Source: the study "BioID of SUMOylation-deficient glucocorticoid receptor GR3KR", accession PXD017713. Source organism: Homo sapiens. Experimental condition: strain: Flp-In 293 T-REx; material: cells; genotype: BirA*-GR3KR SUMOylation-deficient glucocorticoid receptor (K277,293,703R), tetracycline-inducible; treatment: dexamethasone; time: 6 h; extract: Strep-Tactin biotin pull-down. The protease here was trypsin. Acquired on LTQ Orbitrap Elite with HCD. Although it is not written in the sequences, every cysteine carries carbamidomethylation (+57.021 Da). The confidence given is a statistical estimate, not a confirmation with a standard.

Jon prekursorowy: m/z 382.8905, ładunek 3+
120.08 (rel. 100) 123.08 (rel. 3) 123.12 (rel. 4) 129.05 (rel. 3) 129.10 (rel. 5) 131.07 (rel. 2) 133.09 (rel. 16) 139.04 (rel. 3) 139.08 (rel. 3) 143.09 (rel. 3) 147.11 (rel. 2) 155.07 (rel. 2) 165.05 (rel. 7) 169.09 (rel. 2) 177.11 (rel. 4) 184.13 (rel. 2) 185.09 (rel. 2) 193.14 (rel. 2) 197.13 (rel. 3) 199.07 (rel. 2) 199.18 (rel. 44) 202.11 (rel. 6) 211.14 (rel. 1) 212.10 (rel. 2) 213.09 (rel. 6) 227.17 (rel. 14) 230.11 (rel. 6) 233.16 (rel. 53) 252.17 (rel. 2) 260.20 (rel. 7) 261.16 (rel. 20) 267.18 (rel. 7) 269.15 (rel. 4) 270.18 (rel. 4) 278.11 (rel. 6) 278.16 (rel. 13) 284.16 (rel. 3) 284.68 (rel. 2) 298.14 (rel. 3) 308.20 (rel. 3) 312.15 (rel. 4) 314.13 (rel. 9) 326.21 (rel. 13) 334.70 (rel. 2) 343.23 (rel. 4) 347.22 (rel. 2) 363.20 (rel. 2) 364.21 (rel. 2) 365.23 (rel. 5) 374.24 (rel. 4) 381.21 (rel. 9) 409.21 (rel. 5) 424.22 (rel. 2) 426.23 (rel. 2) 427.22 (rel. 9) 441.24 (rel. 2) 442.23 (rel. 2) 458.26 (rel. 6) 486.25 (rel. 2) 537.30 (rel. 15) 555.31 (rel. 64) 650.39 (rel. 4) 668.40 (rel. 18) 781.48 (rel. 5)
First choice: [Carbamyl]-DAVLLLFANK
Reliability: 50%
Close rivals: none in contention
Neutral mass: 1145.650 Da
Identified fragments:
120.08 (rel. 100)[Imm-F] 123.08 (rel. 3)[?] 123.12 (rel. 4)[?] 129.05 (rel. 3)[?] 129.10 (rel. 5)[y1-H2O] 131.07 (rel. 2)[?] 133.09 (rel. 16)[?] 139.04 (rel. 3)[?] 139.08 (rel. 3)[?] 143.09 (rel. 3)[?] 147.11 (rel. 2)[y1] 155.07 (rel. 2)[?] 165.05 (rel. 7)[?] 169.09 (rel. 2)[?] 177.11 (rel. 4)[?] 184.13 (rel. 2)[?] 185.09 (rel. 2)[?] 193.14 (rel. 2)[?] 197.13 (rel. 3)[?] 199.07 (rel. 2)[?] 199.18 (rel. 44)[internal-LL-CO] 202.11 (rel. 6)[?] 211.14 (rel. 1)[?] 212.10 (rel. 2)[?] 213.09 (rel. 6)[?] 227.17 (rel. 14)[internal-LL] 230.11 (rel. 6)[?] 233.16 (rel. 53)[internal-LF-CO] 252.17 (rel. 2)[?] 260.20 (rel. 7)[?] 261.16 (rel. 20)[internal-LF] 267.18 (rel. 7)[?] 269.15 (rel. 4)[?] 270.18 (rel. 4)[?] 278.11 (rel. 6)[?] 278.16 (rel. 13)[?] 284.16 (rel. 3)[?] 284.68 (rel. 2)[?] 298.14 (rel. 3)[?] 308.20 (rel. 3)[?] 312.15 (rel. 4)[?] 314.13 (rel. 9)[?] 326.21 (rel. 13)[?] 334.70 (rel. 2)[?] 343.23 (rel. 4)[?] 347.22 (rel. 2)[?] 363.20 (rel. 2)[?] 364.21 (rel. 2)[?] 365.23 (rel. 5)[?] 374.24 (rel. 4)[internal-LLF] 381.21 (rel. 9)[?] 409.21 (rel. 5)[?] 424.22 (rel. 2)[b4-H2O] 426.23 (rel. 2)[?] 427.22 (rel. 9)[?] 441.24 (rel. 2)[?] 442.23 (rel. 2)[b4] 458.26 (rel. 6)[?] 486.25 (rel. 2)[?] 537.30 (rel. 15)[b5-H2O] 555.31 (rel. 64)[b5] 650.39 (rel. 4)[b6-H2O] 668.40 (rel. 18)[b6] 781.48 (rel. 5)[?]